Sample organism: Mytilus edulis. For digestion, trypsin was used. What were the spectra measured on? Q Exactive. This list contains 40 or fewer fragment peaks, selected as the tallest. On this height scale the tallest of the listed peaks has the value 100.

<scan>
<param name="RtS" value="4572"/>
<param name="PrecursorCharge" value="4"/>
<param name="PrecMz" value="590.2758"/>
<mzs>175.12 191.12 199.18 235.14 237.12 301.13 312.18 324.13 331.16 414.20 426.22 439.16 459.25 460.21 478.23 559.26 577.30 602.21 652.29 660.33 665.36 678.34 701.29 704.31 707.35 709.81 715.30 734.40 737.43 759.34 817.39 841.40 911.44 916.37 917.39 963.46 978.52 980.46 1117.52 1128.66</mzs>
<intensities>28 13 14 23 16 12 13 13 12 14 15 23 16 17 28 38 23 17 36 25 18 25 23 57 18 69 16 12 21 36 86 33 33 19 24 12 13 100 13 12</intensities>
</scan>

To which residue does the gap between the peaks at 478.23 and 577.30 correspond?
The spacing of 99.07 matches valine (V), whose residue mass is 99.07.

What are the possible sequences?
- SDKFVTYVN(+0.98)GEHYIDYNHR (confidence 99%)

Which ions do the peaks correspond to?
175.12,y1
301.13,int. HY
312.18,y2
324.13,int. GEH
331.16,b3
426.22,y3
439.16,int. N(+0.98)GEH
460.21,b12^3
478.23,b4
559.26,y8^2
577.30,b5
652.29,y10^2
660.33,b6-H2O
678.34,b6
701.29,y11-NH3^2
704.31,y5
709.81,y11^2
759.34,y12^2
817.39,y6
841.40,b7
980.46,y7
1117.52,y8

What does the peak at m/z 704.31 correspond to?
m/z 704.31, ion y5, the last 5 residues (DYNHR), charge 1+.

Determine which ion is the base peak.
Peak at m/z 980.46, assigned y7: the last 7 residues (YIDYNHR), charge 1+.

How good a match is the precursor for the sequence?
The calculated m/z equals 590.2751; accordingly, the error equals +1.2 ppm.

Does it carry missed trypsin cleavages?
The sequence shows 1: after K3.